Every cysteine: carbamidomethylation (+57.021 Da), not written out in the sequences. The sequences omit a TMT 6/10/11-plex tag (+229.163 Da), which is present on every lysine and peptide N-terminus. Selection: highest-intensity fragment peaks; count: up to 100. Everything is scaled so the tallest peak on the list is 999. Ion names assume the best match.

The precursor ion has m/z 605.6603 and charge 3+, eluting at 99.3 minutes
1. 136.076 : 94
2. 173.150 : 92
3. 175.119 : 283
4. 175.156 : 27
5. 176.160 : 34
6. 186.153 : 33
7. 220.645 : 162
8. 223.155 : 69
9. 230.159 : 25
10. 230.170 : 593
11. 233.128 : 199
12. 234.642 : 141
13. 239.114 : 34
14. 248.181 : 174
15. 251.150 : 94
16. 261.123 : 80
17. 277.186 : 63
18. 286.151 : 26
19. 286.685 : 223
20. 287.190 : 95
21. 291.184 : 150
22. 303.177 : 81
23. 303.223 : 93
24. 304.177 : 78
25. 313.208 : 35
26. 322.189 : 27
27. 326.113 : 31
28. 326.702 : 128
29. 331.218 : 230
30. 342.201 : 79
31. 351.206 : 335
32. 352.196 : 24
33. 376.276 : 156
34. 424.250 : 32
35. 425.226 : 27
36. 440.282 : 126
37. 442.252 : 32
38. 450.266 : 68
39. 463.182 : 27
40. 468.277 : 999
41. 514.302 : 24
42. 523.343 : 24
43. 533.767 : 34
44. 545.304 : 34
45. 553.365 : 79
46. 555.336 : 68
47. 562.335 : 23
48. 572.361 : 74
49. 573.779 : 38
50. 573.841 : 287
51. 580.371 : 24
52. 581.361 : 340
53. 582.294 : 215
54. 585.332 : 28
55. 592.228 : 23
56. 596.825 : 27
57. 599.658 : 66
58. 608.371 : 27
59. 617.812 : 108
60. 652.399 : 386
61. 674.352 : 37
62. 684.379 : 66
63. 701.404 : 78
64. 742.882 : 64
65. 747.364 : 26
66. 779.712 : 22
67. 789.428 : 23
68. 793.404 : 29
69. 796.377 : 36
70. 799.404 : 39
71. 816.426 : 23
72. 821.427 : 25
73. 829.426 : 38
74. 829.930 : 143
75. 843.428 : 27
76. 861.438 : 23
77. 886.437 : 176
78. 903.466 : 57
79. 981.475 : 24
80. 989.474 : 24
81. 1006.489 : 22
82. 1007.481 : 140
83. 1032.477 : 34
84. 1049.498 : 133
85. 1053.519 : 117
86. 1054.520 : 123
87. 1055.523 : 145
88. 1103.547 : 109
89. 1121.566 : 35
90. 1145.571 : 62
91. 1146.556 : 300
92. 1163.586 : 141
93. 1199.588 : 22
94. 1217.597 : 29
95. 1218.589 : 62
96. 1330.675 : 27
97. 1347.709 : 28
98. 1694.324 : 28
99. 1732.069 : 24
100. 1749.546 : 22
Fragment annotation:
| m/z | ion |
|---|---|
| 175.119 | y1 +R |
| 303.177 | y2 +Q |
| 572.361 | y4 +LR |
| 286.685 | y4^2+ |
| 701.404 | y5 +E |
| 351.206 | y5^2+ |
| 816.426 | y6 +D |
| 903.466 | y7 +S |
| 533.767 | y8^2+ +Y |
| 1163.586 | y9 +P |
| 582.294 | y9^2+ |
| 617.812 | y10^2+ +A |
| 1347.709 | y11 +L |
| 674.352 | y11^2+ |
| 742.882 | y12^2+ +H |
| 331.218 | b1 +T |
| 468.277 | b2 +H |
| 234.642 | b2^2+ |
| 581.361 | b3 +L |
| 291.184 | b3^2+ |
| 652.399 | b4 +A |
| 326.702 | b4^2+ |
| 286.151 | y2-NH3 |
| 442.252 | y3-NH3 |
| 555.336 | y4-NH3 |
| 684.379 | y5-NH3 |
| 342.201 | y5-H2O^2+ |
| 799.404 | y6-NH3 |
| 886.437 | y7-NH3 |
| 1049.498 | y8-NH3 |
| 1145.571 | y9-H2O |
| 1146.556 | y9-NH3 |
| 573.779 | y9-NH3^2+ |
| 1217.597 | y10-NH3 |
| 1330.675 | y11-NH3 |
| 450.266 | b2-H2O |
| 303.223 | a1 |
| 440.282 | a2 |
| 553.365 | a3 |
| 599.658 | parent-H2O^3+ |
| 223.155 | int HL-CO |
| 233.128 | int PY-CO |
| 251.150 | int HL |
| 261.123 | int PY |
| 322.189 | int HLA |
| 463.182 | int PYSD |
| 592.228 | int PYSDE |
| 136.076 | immonium Y |
| 230.170 | intact tag |
Leading candidate: THLAPYSDELRQR - confident, 99%
Modifications: only the fixed ones | Calculated monoisotopic mass: 1813.9638 Da | Share of listed intensity explained: 70% | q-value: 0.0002 | From protein: Apolipoprotein A-I (APOA1, P02647) | Location: 185-197 | Precursor neutral mass: 1813.959 Da

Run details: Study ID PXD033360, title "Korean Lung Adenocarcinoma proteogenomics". The sample material stems from Homo sapiens. Sample details: material: lung tissue; clinical group: never-smoker lung adenocarcinoma without EGFR or ALK alteration; extract: tryptic peptides, high-pH reversed-phase fraction, global proteome; fraction: 13. The proteins had been digested by trypsin. Instrument and fragmentation method: Q Exactive, HCD.